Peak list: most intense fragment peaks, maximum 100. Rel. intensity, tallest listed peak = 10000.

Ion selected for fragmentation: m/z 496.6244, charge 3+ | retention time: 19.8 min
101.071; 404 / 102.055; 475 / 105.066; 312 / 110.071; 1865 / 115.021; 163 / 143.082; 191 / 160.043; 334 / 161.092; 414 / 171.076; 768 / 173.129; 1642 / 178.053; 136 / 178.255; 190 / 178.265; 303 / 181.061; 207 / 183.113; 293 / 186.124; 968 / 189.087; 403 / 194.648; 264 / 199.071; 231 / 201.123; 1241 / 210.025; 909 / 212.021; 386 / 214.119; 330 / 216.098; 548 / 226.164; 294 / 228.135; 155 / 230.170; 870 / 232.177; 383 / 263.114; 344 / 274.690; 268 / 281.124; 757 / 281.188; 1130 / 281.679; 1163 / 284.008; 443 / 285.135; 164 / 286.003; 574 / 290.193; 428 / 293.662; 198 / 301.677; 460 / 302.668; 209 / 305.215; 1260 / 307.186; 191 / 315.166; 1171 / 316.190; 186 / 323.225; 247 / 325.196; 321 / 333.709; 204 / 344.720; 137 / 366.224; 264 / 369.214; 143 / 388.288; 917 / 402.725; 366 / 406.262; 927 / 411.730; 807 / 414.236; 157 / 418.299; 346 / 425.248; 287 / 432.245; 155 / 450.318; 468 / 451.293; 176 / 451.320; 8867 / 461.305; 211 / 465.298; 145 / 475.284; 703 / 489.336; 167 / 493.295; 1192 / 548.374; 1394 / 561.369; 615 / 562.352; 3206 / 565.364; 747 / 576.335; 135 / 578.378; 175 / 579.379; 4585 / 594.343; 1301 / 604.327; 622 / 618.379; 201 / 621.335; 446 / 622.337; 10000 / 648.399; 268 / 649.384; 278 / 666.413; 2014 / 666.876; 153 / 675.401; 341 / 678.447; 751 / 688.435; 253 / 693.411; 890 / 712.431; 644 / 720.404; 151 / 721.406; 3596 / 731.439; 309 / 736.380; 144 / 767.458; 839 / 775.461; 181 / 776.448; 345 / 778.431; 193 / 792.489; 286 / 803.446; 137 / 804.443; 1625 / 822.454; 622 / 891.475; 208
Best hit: [+304.2071]-TSEVTSQK[+304.2071]
Confidence in the match: almost certain, 99%
Mods: a TMTpro tag on the N-terminus and a TMTpro tag on K8 | Formula: C51[13C]14H112N12[15N]4O22 | Precursor mass error: +1.7 ppm | Intensity explained: 67% | Bond coverage: 7 of 7 | Measured neutral mass: 1486.851 Da | Stretches of unproven order: none
Peak labels: 451.320: y1, 226.164: y1(2+), 579.379: y2, 290.193: y2(2+), 666.413: y3, 333.709: y3(2+), 767.458: y4, 406.262: b1, 493.295: b2, 622.337: b3, 721.406: b4, 822.454: b5, 561.369: y2-H2O, 562.352: y2-NH3, 281.679: y2-NH3(2+), 648.399: y3-H2O, 649.384: y3-NH3, 325.196: y3-NH3(2+), 475.284: b2-H2O, 604.327: b3-H2O, 804.443: b5-H2O, 891.475: b6-H2O, 465.298: a2, 594.343: a3, 693.411: a4, 161.092: int(TS-CO), 171.076: int(TS-H2O), 173.129: int(VT-CO), 183.113: int(VT-H2O), 189.087: int(TS), 201.123: int(VT), 216.098: int(SQ), 101.071: imm Q, 102.055: imm E, 305.215: cleaved tag

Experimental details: The origin of the sample is Mus musculus. The sample: material: heart. Cleaved with trypsin. Data were collected with HCD fragmentation on Orbitrap Fusion Lumos.